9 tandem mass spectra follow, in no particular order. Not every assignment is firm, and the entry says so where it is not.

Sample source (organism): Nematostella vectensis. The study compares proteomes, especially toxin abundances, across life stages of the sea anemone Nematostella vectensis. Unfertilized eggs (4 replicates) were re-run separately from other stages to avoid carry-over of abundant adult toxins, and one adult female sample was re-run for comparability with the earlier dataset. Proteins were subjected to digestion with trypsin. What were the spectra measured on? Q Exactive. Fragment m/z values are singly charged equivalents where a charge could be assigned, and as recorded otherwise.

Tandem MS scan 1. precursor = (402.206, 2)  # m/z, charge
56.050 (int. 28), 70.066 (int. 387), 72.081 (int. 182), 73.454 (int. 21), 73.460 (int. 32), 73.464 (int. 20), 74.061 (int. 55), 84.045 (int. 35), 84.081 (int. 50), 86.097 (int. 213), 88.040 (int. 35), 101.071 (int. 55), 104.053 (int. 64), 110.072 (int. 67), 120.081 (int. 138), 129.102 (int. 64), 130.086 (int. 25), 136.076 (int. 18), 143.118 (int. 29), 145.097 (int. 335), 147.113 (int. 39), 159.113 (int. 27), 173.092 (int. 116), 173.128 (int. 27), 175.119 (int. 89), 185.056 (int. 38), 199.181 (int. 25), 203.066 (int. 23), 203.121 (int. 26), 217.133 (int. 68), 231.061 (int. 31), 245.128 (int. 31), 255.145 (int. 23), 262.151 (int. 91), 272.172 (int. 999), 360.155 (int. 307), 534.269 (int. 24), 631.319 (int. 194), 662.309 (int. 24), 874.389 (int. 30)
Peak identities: 175.119 y1; 272.172 y2; 534.269 y4; 631.319 y5; 173.092 b2; 255.145 y2-NH3; 74.061 a1; 145.097 a2; 217.133 int. PF-CO; 245.128 int. PF; 360.155 int. PFD; 70.066 Imm-P; 88.040 Imm-D; 120.081 Imm-F
Peptide matches: {"TAPFDPR": "40%"}
Observed mass: 802.397 Da

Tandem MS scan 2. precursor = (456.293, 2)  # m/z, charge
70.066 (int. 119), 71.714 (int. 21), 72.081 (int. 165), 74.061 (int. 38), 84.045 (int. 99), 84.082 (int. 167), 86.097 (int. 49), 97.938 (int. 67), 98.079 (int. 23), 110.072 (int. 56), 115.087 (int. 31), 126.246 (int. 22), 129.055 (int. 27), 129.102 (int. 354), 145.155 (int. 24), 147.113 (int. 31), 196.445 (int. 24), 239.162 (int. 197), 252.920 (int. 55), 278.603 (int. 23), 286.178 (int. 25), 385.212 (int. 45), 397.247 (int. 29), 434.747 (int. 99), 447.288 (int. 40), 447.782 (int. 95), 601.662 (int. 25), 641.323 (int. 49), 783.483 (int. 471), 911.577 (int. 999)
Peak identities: none
Peptide matches: none found
Observed mass: 910.571 Da

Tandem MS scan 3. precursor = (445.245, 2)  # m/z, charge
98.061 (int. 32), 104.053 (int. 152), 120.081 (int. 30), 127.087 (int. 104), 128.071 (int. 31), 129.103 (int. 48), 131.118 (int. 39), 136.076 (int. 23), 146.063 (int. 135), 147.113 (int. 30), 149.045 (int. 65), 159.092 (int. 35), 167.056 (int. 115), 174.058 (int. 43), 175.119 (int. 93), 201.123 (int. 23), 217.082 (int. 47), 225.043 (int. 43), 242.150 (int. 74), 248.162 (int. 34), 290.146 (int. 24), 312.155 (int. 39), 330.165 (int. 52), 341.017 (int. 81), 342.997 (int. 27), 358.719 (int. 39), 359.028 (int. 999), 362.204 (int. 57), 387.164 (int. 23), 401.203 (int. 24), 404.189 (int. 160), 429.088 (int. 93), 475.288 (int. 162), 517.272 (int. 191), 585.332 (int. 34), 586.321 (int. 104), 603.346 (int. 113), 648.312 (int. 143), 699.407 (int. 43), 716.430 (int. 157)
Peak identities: 147.113 y1; 248.162 y2; 362.204 y3; 475.288 y4; 603.346 y5; 716.430 y6; 358.719 y6²⁺; 174.058 b1; 129.103 y1-H2O; 585.332 y5-H2O; 586.321 y5-NH3; 699.407 y6-NH3; 146.063 a1; 104.053 Imm-M
Peptide matches: {"[Acetyl]-MLQLNTK": "98%"}
Theoretical neutral mass: 888.4739 Da | Observed mass: 888.475 Da | Order taken from the database: none

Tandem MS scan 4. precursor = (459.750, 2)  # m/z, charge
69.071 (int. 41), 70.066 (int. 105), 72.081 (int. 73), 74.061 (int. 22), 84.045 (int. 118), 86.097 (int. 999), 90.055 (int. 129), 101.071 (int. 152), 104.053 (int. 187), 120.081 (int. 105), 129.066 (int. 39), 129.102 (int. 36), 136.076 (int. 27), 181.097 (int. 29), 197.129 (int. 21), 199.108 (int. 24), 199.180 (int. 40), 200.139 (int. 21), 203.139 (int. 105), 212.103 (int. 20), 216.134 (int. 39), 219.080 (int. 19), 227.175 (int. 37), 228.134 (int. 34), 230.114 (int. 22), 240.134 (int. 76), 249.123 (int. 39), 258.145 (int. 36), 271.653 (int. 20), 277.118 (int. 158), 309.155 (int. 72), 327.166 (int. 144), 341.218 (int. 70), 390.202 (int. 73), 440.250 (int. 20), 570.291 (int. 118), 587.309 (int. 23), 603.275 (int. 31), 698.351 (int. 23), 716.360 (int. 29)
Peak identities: none
Peptide matches: no peptide assigned
Observed mass: 917.485 Da

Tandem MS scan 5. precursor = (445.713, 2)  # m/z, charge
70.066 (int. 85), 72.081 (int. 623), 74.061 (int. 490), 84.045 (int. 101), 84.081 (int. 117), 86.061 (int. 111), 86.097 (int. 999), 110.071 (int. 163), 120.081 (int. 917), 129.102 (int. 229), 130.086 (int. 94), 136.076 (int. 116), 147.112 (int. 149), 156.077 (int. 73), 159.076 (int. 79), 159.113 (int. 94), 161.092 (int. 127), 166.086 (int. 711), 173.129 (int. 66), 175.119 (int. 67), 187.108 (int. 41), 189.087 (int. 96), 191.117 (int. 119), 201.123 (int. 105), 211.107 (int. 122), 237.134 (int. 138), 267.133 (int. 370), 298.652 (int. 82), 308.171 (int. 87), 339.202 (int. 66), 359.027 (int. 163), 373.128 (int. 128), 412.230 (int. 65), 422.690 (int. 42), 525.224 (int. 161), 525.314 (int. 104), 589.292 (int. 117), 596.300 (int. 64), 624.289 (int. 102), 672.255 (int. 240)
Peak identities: none
Peptide matches: unknown
Observed mass: 889.411 Da

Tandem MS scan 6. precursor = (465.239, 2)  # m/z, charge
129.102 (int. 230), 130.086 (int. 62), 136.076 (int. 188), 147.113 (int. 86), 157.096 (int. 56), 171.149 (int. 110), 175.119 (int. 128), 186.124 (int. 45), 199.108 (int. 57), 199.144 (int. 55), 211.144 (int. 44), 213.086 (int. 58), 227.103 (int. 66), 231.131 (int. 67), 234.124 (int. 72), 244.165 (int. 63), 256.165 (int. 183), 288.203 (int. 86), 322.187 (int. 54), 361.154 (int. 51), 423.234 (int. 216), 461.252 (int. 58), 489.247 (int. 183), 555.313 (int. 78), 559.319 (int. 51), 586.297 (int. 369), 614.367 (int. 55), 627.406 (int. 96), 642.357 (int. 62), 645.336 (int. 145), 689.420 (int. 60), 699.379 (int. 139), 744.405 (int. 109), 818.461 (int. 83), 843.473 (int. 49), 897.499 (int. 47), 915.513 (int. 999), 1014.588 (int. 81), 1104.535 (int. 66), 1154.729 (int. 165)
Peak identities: 175.119 y1; 322.187 y2; 423.234 y3; 586.297 y4; 699.379 y5; 213.086 b2-H2O; 136.076 Imm-Y
Peptide matches: {"ETIYTFR": "95%"}
Theoretical neutral mass: 928.4654 Da | Observed mass: 928.463 Da | Order taken from the database: E1-T2

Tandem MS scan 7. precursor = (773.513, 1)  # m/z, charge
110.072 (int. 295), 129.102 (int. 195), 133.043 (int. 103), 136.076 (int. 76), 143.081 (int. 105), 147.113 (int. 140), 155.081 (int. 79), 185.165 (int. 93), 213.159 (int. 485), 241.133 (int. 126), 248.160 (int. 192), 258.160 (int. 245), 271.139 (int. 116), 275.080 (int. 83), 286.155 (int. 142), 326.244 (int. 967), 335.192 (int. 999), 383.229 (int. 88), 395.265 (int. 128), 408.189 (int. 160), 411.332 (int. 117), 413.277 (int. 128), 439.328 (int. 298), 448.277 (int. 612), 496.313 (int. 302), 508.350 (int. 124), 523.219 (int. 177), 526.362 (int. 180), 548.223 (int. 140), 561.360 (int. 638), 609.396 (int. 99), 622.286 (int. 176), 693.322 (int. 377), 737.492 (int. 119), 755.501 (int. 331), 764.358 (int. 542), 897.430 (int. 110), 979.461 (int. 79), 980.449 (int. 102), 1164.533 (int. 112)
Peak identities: 147.113 y1; 248.160 y2; 335.192 y3; 448.277 y4; 561.360 y5; 213.159 b2; 326.244 b3; 439.328 b4; 526.362 b5; 129.102 y1-H2O; 508.350 b5-H2O; 609.396 b6-H2O; 185.165 a2; 411.332 a4; 755.501 prec-H2O; 413.277 int. VLLS
Peptide matches: {"LVLLSTK": "90%"}
Theoretical neutral mass: 772.5058 Da | Observed mass: 772.506 Da | Order taken from the database: L1-V2

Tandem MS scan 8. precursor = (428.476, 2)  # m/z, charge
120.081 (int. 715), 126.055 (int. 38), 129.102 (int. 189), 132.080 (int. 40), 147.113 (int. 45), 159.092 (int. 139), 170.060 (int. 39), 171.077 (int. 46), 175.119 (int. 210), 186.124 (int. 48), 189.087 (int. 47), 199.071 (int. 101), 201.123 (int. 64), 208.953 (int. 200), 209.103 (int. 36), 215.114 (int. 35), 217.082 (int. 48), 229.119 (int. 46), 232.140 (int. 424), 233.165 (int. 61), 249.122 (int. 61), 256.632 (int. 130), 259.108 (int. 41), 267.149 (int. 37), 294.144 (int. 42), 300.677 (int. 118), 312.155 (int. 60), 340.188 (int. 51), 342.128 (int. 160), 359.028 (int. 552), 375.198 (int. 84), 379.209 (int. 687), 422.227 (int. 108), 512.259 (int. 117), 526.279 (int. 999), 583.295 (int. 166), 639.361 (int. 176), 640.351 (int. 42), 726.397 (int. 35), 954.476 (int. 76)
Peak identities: none
Peptide matches: no confident match
Observed mass: 854.937 Da

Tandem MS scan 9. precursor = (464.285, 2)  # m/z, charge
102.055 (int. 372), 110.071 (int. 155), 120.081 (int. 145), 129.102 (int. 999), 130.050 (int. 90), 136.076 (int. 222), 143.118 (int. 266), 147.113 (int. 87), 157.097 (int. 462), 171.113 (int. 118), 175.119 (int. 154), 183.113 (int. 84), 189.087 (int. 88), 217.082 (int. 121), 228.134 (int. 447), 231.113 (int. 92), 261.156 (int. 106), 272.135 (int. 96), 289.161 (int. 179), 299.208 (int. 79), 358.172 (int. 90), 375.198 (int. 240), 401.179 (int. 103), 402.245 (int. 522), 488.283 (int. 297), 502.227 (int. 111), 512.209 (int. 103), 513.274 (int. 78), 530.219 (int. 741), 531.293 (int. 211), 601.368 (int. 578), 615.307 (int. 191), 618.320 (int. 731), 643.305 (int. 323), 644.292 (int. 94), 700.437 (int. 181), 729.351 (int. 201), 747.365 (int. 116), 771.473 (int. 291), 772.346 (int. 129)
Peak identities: 147.113 y1; 261.156 y2; 375.198 y3; 488.283 y4; 601.368 y5; 700.437 y6; 771.473 y7; 157.097 b2; 228.134 b3; 358.172 y3-NH3; 129.102 a2
Peptide matches: {"GVAVIINNK": "99%"}
Theoretical neutral mass: 926.5549 Da | Observed mass: 926.555 Da | Order taken from the database: G1-V2